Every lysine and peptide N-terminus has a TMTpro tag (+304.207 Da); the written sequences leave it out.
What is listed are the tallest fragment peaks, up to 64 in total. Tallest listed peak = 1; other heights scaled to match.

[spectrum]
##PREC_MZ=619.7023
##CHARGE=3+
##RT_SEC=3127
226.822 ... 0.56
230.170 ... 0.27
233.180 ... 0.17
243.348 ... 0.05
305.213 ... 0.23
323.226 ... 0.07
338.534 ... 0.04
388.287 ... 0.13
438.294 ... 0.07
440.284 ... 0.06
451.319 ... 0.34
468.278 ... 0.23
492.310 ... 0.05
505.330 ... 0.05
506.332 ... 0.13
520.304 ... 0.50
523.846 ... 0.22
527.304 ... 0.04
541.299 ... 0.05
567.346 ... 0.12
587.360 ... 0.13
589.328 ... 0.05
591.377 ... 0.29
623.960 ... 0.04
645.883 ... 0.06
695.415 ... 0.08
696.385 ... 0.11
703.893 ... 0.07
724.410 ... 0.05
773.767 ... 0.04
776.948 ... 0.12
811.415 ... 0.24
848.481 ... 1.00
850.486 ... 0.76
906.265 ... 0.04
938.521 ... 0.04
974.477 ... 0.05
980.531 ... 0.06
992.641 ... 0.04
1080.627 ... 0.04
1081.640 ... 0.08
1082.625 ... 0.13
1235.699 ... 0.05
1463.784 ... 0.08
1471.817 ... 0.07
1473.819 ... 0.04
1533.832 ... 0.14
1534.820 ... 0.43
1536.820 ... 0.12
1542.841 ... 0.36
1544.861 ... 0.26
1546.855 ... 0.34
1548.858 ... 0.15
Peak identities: 305.213 is tag ion | 440.284 is a1 | 451.319 is y1 | 468.278 is b1 | 523.846 is y3++ | 567.346 is b2 | 645.883 is y5++ | 695.415 is y6++ | 696.385 is b3 | 703.893 is b6++ | 811.415 is b4 | 974.477 is b5
Ranking: {"YVEDYKK": 0.99}
Elemental formula: C68[13C]21H140N12[15N]6O23
Theoretical neutral mass: 1856.0865 Da
Precursor mass error: -0.8 ppm
Cleavages seen: 6 of 6
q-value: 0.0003
Organism: Bdellovibrio bacteriovorus
Precursor neutral mass: 1856.085 Da
Order not shown by the fragments: none

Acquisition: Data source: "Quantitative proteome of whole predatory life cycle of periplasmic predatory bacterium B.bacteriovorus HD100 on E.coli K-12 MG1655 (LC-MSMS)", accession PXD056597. Sample organism: Bdellovibrio bacteriovorus HD100. Sample conditions: strain: HD100 and K-12 MG1655; material: cell pellet; genotype: wild type; medium: Ca/HEPES buffer. Proteins were subjected to digestion with trypsin. Acquisition was done on Orbitrap Fusion Lumos.